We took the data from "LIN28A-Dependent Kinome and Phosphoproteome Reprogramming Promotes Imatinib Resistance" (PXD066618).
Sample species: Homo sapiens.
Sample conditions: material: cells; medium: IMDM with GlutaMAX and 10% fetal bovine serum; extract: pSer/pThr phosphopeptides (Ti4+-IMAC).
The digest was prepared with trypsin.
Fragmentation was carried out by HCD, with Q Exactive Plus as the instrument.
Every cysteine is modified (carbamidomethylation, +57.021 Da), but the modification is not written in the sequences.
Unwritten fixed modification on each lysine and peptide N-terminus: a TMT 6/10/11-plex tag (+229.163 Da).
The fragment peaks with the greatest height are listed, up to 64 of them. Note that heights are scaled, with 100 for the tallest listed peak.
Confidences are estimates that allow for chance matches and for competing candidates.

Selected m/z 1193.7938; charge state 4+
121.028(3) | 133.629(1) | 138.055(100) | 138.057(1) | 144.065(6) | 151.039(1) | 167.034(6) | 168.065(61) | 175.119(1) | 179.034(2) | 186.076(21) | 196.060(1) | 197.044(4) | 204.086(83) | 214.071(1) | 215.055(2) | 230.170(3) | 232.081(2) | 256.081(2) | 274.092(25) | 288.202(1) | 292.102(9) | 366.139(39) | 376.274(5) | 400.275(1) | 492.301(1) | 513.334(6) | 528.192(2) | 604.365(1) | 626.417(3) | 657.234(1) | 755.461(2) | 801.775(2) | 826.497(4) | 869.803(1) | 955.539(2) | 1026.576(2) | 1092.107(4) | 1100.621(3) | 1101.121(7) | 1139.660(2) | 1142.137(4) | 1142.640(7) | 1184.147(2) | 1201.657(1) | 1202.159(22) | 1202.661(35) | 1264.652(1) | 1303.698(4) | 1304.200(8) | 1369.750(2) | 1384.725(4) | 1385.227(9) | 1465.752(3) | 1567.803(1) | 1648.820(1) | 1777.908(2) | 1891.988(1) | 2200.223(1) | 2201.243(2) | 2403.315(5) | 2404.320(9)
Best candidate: GLGFN(HexNAc5Hex6NeuAc2)LTELAEAEIHK as its M+2 isotope
P(correct): 90%
Mods: an N-glycan of composition HexNAc5Hex6NeuAc2 on N5
Chemical formula: C192[13C]8H323N29[15N]2O100
Monoisotopic mass: 4769.1352 Da
Cleavages seen: 11 of 15
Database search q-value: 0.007
Protein: Alpha-1-antiproteinase (SERPINA1, P34955)
Location: 101-116
Order taken from the database: G1-L2, G3-F4, N5-L6, T7-E8
Peak annotations:
138.055 HexNAc fragment oxonium
144.065 HexNAc fragment oxonium
168.065 HexNAc-2H2O oxonium
186.076 HexNAc-H2O oxonium
204.086 HexNAc oxonium
230.170 intact tag
274.092 NeuAc-H2O oxonium
292.102 NeuAc oxonium
366.139 HexHexNAc oxonium
376.274 y(1)+
400.275 b(2)+
513.334 y(2)+
528.192 Hex2HexNAc oxonium
604.365 b(4)+
626.417 y(3)+
657.234 HexHexNAcNeuAc oxonium
755.461 y(4)+
801.775 Y1+++
826.497 y(5)+
955.539 y(6)+
1026.576 y(7)+
1100.621 Y0++
1101.121 Y0++ isotope
1139.660 y(8)+
1202.159 Y1++
1202.661 Y1++ isotope
1303.698 Y2++
1304.200 Y2++ isotope
1369.750 y(10)+
1384.725 Y3++
1385.227 Y3++ isotope
1465.752 Y4++
2200.223 Y0+
2201.243 Y0+ isotope
2403.315 Y1+
2404.320 Y1+ isotope